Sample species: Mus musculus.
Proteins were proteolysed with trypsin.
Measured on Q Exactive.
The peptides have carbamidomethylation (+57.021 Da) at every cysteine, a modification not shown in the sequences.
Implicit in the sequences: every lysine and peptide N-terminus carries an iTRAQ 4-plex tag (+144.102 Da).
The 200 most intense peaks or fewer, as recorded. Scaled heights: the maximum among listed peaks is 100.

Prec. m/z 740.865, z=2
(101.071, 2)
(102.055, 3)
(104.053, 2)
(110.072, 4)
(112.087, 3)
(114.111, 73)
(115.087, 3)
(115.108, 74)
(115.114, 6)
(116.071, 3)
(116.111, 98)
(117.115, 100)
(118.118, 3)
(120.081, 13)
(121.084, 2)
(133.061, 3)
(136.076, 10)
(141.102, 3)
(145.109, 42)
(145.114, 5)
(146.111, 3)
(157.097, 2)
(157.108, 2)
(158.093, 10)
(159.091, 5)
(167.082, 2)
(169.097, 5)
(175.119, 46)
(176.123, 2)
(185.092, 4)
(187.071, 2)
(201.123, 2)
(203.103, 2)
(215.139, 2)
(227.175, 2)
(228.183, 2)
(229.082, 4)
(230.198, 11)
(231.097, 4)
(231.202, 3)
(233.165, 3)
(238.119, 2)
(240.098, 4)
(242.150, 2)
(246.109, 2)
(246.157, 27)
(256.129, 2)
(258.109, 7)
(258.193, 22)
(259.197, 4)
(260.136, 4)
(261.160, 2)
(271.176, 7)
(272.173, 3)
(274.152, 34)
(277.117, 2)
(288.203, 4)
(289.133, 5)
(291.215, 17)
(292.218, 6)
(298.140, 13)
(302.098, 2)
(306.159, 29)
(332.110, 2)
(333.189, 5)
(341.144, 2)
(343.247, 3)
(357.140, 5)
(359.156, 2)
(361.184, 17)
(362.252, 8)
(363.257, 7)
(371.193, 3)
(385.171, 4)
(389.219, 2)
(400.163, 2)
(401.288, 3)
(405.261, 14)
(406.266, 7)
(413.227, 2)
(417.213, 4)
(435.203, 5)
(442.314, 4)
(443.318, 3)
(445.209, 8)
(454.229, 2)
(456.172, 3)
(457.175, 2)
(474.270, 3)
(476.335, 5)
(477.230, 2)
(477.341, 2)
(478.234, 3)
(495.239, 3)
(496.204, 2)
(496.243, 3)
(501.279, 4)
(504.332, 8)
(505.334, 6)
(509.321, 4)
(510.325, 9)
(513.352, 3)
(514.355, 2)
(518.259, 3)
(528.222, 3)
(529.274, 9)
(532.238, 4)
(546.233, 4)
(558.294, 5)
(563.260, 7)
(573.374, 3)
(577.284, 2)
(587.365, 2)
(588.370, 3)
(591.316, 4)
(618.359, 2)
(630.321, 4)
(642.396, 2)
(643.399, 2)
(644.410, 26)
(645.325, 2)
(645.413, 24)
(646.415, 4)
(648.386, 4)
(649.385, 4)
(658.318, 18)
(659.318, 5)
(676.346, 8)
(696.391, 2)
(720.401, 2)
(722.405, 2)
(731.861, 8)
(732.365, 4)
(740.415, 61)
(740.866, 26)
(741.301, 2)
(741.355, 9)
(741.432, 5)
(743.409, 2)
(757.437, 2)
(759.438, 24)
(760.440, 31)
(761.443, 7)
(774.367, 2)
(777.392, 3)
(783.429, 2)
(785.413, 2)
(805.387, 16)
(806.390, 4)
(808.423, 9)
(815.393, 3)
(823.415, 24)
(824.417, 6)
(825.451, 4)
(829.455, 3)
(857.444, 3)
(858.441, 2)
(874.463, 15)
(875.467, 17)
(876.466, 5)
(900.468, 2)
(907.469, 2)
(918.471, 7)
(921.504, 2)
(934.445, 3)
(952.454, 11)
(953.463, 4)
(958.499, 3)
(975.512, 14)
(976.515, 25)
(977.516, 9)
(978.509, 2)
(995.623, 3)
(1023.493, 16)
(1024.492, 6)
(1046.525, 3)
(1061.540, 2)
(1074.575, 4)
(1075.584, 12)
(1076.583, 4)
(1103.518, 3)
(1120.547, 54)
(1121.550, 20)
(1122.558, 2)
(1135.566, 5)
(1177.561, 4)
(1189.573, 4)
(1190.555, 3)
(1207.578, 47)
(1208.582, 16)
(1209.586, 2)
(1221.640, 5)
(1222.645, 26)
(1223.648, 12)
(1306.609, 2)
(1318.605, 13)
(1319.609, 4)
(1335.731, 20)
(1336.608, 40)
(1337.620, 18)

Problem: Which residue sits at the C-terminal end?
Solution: R = arginine.

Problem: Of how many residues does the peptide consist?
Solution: Number of residues: 11.

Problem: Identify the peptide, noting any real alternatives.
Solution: ESPAEFLQEMR
Posterior probability: 99%
Other candidates: none

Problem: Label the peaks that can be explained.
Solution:
| m/z | ion |
|---|---|
| 101.071 | Q immonium |
| 102.055 | E immonium |
| 104.053 | M immonium |
| 112.087 | R-NH3 immonium |
| 114.111 | reporter |
| 115.108 | reporter |
| 115.114 | reporter |
| 116.111 | reporter |
| 117.115 | reporter |
| 118.118 | reporter+i |
| 120.081 | F immonium |
| 121.084 | F immonium+i |
| 141.102 | PA-CO internal |
| 145.109 | tag ion |
| 146.111 | tag ion+i |
| 157.097 | SP-CO internal |
| 157.108 | y1-H2O |
| 158.093 | y1-NH3 |
| 167.082 | SP-H2O internal |
| 169.097 | PA internal |
| 175.119 | y1 |
| 176.123 | y1+i |
| 185.092 | SP internal |
| 233.165 | FL-CO internal |
| 238.119 | SPA-H2O internal |
| 240.098 | QE-H2O internal |
| 242.150 | LQ internal |
| 246.157 | a1 |
| 256.129 | SPA internal |
| 258.109 | QE internal |
| 261.160 | FL internal |
| 274.152 | b1 |
| 277.117 | EF internal |
| 289.133 | y2-NH3 |
| 298.140 | PAE internal |
| 306.159 | y2 |
| 333.189 | a2 |
| 361.184 | b2 |
| 371.193 | LQE internal |
| 385.171 | SPAE internal |
| 389.219 | FLQ internal |
| 435.203 | y3 |
| 445.209 | PAEF internal |
| 501.279 | a4 |
| 518.259 | EFLQ internal |
| 529.274 | b4 |
| 546.233 | y4-NH3 |
| 558.294 | PAEFL internal |
| 563.260 | y4 |
| 630.321 | a5 |
| 658.318 | b5 |
| 659.318 | b5+i |
| 676.346 | y5 |
| 731.861 | precursor-H2O^2 |
| 732.365 | precursor-H2O^2+i |
| 740.866 | precursor^2 |
| 777.392 | a6 |
| 805.387 | b6 |
| 806.390 | b6+i |
| 823.415 | y6 |
| 824.417 | y6+i |
| 900.468 | b7-H2O |
| 918.471 | b7 |
| 934.445 | y7-H2O |
| 952.454 | y7 |
| 953.463 | y7+i |
| 1023.493 | y8 |
| 1024.492 | y8+i |
| 1046.525 | b8 |
| 1103.518 | y9-NH3 |
| 1120.547 | y9 |
| 1121.550 | y9+i |
| 1122.558 | y9+2i |
| 1189.573 | y10-H2O |
| 1190.555 | y10-NH3 |
| 1207.578 | y10 |
| 1208.582 | y10+i |
| 1209.586 | y10+2i |
| 1306.609 | b10 |

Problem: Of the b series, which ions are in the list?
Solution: b1, b2, b4, b5, b6, b7, b8 and b10.